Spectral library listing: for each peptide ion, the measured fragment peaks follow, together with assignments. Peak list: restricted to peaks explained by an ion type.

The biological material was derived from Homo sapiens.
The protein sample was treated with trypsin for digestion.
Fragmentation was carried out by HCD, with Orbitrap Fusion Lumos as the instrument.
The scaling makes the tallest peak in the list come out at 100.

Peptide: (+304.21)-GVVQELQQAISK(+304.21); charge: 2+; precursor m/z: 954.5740
(538.353 100) y2
(461.305 64) b2
(560.373 56) b3
(451.321 49) y1
(817.475 41) b5
(362.236 38) b1
(651.437 36) y3
(688.432 34) b4
(722.474 34) y4
(930.559 26) b6
(305.215 24) tag ion
(433.310 22) a2
(850.532 17) y5
(1058.618 16) b7
(978.590 13) y6
(1186.676 11) b8
(1257.712 10) b9
(1091.675 7) y7
(532.379 7) a3
(961.571 7) y6-NH3
(833.512 6) y5-NH3
(789.479 5) a5
Est. probability: 99%

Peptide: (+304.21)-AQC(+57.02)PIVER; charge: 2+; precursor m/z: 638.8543
(175.119 100) y1
(664.342 77) b3
(874.478 44) b5
(901.456 39) y7
(376.252 37) b1
(504.310 34) b2
(613.367 31) y5
(773.398 24) y6
(1102.582 23) b7
(305.214 17) tag ion
(973.546 14) b6
(596.340 14) y5-NH3
(636.346 12) a3
(287.135 11) y2-NH3
(304.161 11) y2
(846.480 9) a5
(386.203 8) y3-NH3
(348.256 8) a1
(403.230 7) y3
(884.424 6) y7-NH3
(158.092 6) y1-NH3
Est. probability: 99%

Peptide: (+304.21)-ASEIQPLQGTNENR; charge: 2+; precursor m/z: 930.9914
(833.469 100) b5
(1028.512 86) y9
(376.252 70) b1
(592.327 69) b3
(705.411 57) b4
(289.162 34) y2
(175.119 27) y1
(690.316 27) y6
(1156.569 26) y10
(305.215 24) tag ion
(1269.654 23) y11
(463.284 22) b2
(348.257 20) a1
(1485.725 17) y13
(1139.552 15) y10-NH3
(1172.666 15) b8 isotope
(1044.609 15) b7 isotope
(1043.605 14) b7
(818.375 14) y7
(564.332 13) a3
(805.475 12) a5
(677.416 11) a4
(1171.664 10) b8
(1011.488 10) y9-NH3
(272.135 10) y2-NH3
(339.203 8) internal IQP
(633.295 8) y5
(532.248 7) y4
(1398.697 7) y12
(515.222 7) y4-NH3
(418.205 6) y3
(801.351 5) y7-NH3
(574.317 4) b3-H2O
Est. probability: 99%

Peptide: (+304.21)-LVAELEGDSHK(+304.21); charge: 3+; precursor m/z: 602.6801
(717.447 100) b4
(451.321 91) y1
(294.693 52) y2 2+
(338.209 43) y3 2+
(1131.621 37) b8
(847.460 37) y5
(517.367 35) b2
(418.299 34) b1
(830.531 33) b5
(588.405 33) b3
(110.071 30) immonium H
(424.234 27) y5 2+
(959.573 26) b6
(588.378 24) y2
(675.411 24) y3
(1218.648 24) b9
(596.677 23) prec-H2O 3+
(976.502 23) y6
(305.214 19) tag ion
(545.297 14) y7 2+
(225.098 12) internal SH
(1089.586 12) y7
(1289.664 11) y9
(694.871 11) y10 2+
(488.755 10) y6 2+
(1200.634 9) b9-H2O
(1016.597 9) b7
(390.304 8) a1
(790.439 8) y4
(395.723 8) y4 2+
(479.749 8) y6-H2O 2+
(958.491 7) y6-H2O
(1388.734 6) y10
(689.451 6) a4
(678.360 6) b10 2+
(415.230 6) y5-H2O 2+
(201.087 5) internal AE
(645.338 5) y9 2+
(300.155 5) internal VAE
(243.134 4) internal EL
(197.103 4) internal SH-CO
(329.204 4) y3-H2O 2+
(802.536 4) a5
(829.449 4) y5-H2O
(609.820 4) y8 2+
(669.354 3) b10-H2O 2+
(931.581 3) a6
(1190.653 3) a9
(415.182 3) internal LEGD
(600.815 3) y8-H2O 2+
Est. probability: 99%